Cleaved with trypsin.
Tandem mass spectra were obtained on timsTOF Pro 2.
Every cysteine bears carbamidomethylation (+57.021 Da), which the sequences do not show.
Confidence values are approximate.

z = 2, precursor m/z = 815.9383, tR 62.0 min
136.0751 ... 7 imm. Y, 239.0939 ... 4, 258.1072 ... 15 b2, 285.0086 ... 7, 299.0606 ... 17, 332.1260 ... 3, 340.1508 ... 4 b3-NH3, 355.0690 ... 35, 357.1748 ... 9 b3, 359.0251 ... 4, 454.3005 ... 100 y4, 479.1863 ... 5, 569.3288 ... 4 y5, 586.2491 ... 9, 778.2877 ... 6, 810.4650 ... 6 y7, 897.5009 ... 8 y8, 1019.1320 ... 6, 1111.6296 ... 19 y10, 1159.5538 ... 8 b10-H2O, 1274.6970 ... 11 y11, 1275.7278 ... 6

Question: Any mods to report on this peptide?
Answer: Negative.

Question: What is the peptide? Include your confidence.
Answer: QEVYTLSQIDPPIK [0.99]